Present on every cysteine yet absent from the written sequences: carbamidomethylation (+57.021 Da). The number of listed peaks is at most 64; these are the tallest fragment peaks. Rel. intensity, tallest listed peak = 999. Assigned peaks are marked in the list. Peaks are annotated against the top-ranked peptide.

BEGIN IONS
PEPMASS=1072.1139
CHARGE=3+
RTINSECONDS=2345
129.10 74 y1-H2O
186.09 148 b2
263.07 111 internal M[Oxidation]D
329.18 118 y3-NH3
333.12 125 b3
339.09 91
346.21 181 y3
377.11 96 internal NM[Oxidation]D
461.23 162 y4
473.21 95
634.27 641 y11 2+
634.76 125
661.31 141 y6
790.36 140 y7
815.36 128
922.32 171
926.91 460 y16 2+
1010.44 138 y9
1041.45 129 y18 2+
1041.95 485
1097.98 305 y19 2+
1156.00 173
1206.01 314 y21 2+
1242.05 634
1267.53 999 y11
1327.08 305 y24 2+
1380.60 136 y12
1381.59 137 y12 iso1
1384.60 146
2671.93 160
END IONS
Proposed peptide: ANM[Oxidation]DNGNATDINDNRSDLPCGYEAEDQAK
Match confidence: 99%
Theoretical neutral mass: 3213.3211 Da
Explained intensity: 69%
Cleavages seen: 14 of 28
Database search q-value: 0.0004
Organism: Homo sapiens
Order not fixed by the main ion series: A1-N2, D4-N5, G6-A8, T9-D10, N12-D13, N14-D17, P19-C20, G21-Y22, A24-E25, Q27-K29

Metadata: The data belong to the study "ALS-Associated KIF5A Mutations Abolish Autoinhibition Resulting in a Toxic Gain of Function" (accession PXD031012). The sample analysed here came from Homo sapiens. The protease used was trypsin.